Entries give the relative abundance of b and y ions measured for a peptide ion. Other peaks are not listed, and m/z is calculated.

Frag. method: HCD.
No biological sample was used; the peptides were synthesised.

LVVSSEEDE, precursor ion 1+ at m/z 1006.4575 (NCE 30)
• 148.060 -> 1200 [y1]
• 213.160 -> 9999 [b2]
• 263.087 -> 2300 [y2]
• 312.228 -> 4099 [b3]
• 392.130 -> 1700 [y3]
• 399.260 -> 2199 [b4]
• 608.205 -> 1000 [y5]
• 615.335 -> 900 [b6]
• 695.237 -> 1300 [y6]
• 794.305 -> 1600 [y7]

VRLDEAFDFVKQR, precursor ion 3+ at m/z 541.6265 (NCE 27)
• 175.119 -> 1200 [y1]
• 216.140 -> 1000 [y3^2+]
• 256.177 -> 400 [b2]
• 265.674 -> 1600 [y4^2+]
• 303.178 -> 2600 [y2]
• 307.169 -> 400 [b5^2+]
• 339.208 -> 8998 [y5^2+]
• 342.687 -> 700 [b6^2+]
• 396.722 -> 3501 [y6^2+]
• 416.222 -> 500 [b7^2+]
• 431.272 -> 8900 [y3]
• 470.256 -> 2600 [y7^2+]
• 473.735 -> 2400 [b8^2+]
• 484.288 -> 1600 [b4]
• 505.775 -> 1999 [y8^2+]
• 530.341 -> 6298 [y4]
• 547.269 -> 700 [b9^2+]
• 570.296 -> 1100 [y9^2+]
• 596.803 -> 200 [b10^2+]
• 613.330 -> 3501 [b5]
• 627.809 -> 400 [y10^2+]
• 677.409 -> 3999 [y5]
• 684.367 -> 9999 [b6]
• 724.880 -> 300 [b12^2+]
• 792.436 -> 4599 [y6]
• 831.436 -> 1700 [b7]
• 939.505 -> 700 [y7]
• 946.463 -> 7001 [b8]
• 1010.542 -> 100 [y8]
• 1093.531 -> 2199 [b9]
• 1192.600 -> 900 [b10]

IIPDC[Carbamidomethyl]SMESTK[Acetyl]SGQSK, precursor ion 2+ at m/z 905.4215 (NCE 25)
• 227.175 -> 200 [b2]
• 419.225 -> 100 [y4]
• 506.257 -> 200 [y5]
• 676.362 -> 100 [y6]
• 686.298 -> 100 [y12^2+]
• 777.410 -> 100 [y7]
• 792.337 -> 9999 [y14^2+]
• 848.879 -> 200 [y15^2+]
• 864.442 -> 300 [y8]
• 993.485 -> 200 [y9]
• 1124.525 -> 100 [y10]
• 1211.557 -> 200 [y11]
• 1371.588 -> 100 [y12]
• 1583.668 -> 600 [y14]

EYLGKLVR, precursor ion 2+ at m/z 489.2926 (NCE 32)
• 175.119 -> 1300 [y1]
• 258.187 -> 200 [y4^2+]
• 274.187 -> 800 [y2]
• 286.698 -> 800 [y5^2+]
• 293.113 -> 2300 [b2]
• 343.240 -> 2400 [y6^2+]
• 387.271 -> 2400 [y3]
• 406.197 -> 100 [b3]
• 424.771 -> 1500 [y7^2+]
• 515.366 -> 1300 [y4]
• 572.388 -> 9999 [y5]
• 685.472 -> 6298 [y6]
• 848.535 -> 300 [y7]

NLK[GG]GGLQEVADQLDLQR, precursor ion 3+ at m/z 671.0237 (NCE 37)
• 175.119 -> 3798 [y1]
• 228.134 -> 2199 [b2]
• 303.178 -> 1899 [y2]
• 349.203 -> 300 [b6^2+]
• 416.262 -> 8398 [y3]
• 470.272 -> 6098 [b3]
• 477.754 -> 600 [b8^2+]
• 527.294 -> 600 [b4]
• 531.289 -> 7001 [y4]
• 584.315 -> 700 [b5]
• 644.373 -> 5800 [y5]
• 697.399 -> 1500 [b6]
• 772.431 -> 6298 [y6]
• 825.458 -> 1300 [b7]
• 887.458 -> 6699 [y7]
• 954.500 -> 2099 [b8]
• 958.495 -> 9999 [y8]
• 1053.569 -> 200 [b9]
• 1057.564 -> 1999 [y9]
• 1124.606 -> 100 [b10]
• 1186.606 -> 1300 [y10]
• 1314.665 -> 200 [y11]
• 1484.770 -> 100 [y13]

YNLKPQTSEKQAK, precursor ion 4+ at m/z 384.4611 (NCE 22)
• 147.113 -> 200 [y1]
• 218.150 -> 100 [y2]
• 278.114 -> 900 [b2]
• 339.517 -> 500 [y9^3+]
• 345.693 -> 200 [y6^2+]
• 346.208 -> 100 [y3]
• 382.216 -> 800 [y10^3+]
• 396.217 -> 300 [y7^2+]
• 419.910 -> 3000 [y11^3+]
• 457.925 -> 9999 [y12^3+]
• 460.246 -> 200 [y8^2+]
• 474.303 -> 100 [y4]
• 508.772 -> 7402 [y9^2+]
• 572.820 -> 1700 [y10^2+]
• 603.346 -> 200 [y5]
• 629.362 -> 600 [y11^2+]
• 690.378 -> 200 [y6]
• 791.426 -> 300 [y7]

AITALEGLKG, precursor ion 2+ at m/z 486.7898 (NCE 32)
• 185.128 -> 4199 [b2]
• 204.134 -> 2099 [y2]
• 286.176 -> 1400 [b3]
• 308.687 -> 200 [y6^2+]
• 317.218 -> 400 [y3]
• 357.213 -> 400 [b4]
• 374.240 -> 1899 [y4]
• 394.729 -> 300 [y8^2+]
• 470.297 -> 100 [b5]
• 503.282 -> 1700 [y5]
• 616.366 -> 2800 [y6]
• 656.361 -> 100 [b7]
• 687.404 -> 2300 [y7]
• 788.451 -> 9999 [y8]
• 901.535 -> 200 [y9]

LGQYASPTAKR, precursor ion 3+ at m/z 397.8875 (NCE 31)
• 171.113 -> 2400 [b2]
• 175.119 -> 6401 [y1]
• 238.153 -> 200 [y4^2+]
• 286.679 -> 6098 [y5^2+]
• 299.171 -> 1500 [b3]
• 303.214 -> 700 [y2]
• 330.195 -> 4599 [y6^2+]
• 365.714 -> 1600 [y7^2+]
• 374.251 -> 1899 [y3]
• 447.246 -> 2800 [y8^2+]
• 475.299 -> 2500 [y4]
• 511.275 -> 300 [y9^2+]
• 539.786 -> 2099 [y10^2+]
• 572.352 -> 9999 [y5]
• 659.383 -> 6401 [y6]
• 730.421 -> 5400 [y7]
• 893.484 -> 3200 [y8]

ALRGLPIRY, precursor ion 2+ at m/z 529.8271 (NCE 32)
• 182.081 -> 3000 [y1]
• 185.128 -> 2400 [b2]
• 256.171 -> 400 [b5^2+]
• 304.698 -> 6201 [b6^2+]
• 338.182 -> 1100 [y2]
• 341.230 -> 3200 [b3]
• 361.240 -> 300 [b7^2+]
• 398.251 -> 600 [b4]
• 437.767 -> 1600 [y7^2+]
• 439.290 -> 9198 [b8^2+]
• 451.266 -> 300 [y3]
• 494.309 -> 1800 [y8^2+]
• 511.335 -> 8300 [b5]
• 548.319 -> 8398 [y4]
• 608.388 -> 300 [b6]
• 661.403 -> 1500 [y5]
• 718.425 -> 9999 [y6]
• 721.472 -> 6098 [b7]

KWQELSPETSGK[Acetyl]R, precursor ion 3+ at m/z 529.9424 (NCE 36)
• 158.094 -> 100 [b2^2+]
• 175.119 -> 1300 [y1]
• 245.143 -> 200 [y4^2+]
• 295.666 -> 200 [y5^2+]
• 315.182 -> 300 [b2]
• 345.224 -> 300 [y2]
• 386.703 -> 600 [b6^2+]
• 402.246 -> 2300 [y3]
• 408.714 -> 2700 [y7^2+]
• 443.240 -> 700 [b3]
• 489.278 -> 4799 [y4]
• 572.283 -> 2199 [b4]
• 573.293 -> 600 [y10^2+]
• 590.326 -> 9999 [y5]
• 685.367 -> 1200 [b5]
• 719.368 -> 4099 [y6]
• 772.399 -> 2099 [b6]
• 816.421 -> 3701 [y7]
• 903.453 -> 700 [y8]
• 998.494 -> 400 [b8]

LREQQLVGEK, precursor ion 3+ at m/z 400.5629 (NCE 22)
• 147.113 -> 900 [y1]
• 216.626 -> 700 [y4^2+]
• 264.150 -> 1300 [b4^2+]
• 270.192 -> 600 [b2]
• 273.168 -> 900 [y5^2+]
• 276.155 -> 400 [y2]
• 328.180 -> 2800 [b5^2+]
• 333.177 -> 5600 [y3]
• 384.722 -> 900 [b6^2+]
• 399.235 -> 500 [b3]
• 432.245 -> 9999 [y4]
• 434.256 -> 300 [b7^2+]
• 527.294 -> 2199 [b4]
• 543.799 -> 500 [y9^2+]
• 545.329 -> 4099 [y5]
• 655.352 -> 4199 [b5]
• 673.388 -> 500 [y6]
• 768.436 -> 1100 [b6]

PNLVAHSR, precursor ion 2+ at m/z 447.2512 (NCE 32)
• 175.119 -> 2700 [y1]
• 212.103 -> 9701 [b2]
• 262.151 -> 600 [y2]
• 325.187 -> 3601 [b3]
• 398.725 -> 900 [y7^2+]
• 399.210 -> 2300 [y3]
• 470.247 -> 9999 [y4]
• 569.315 -> 9599 [y5]
• 682.399 -> 7201 [y6]
• 796.442 -> 7001 [y7]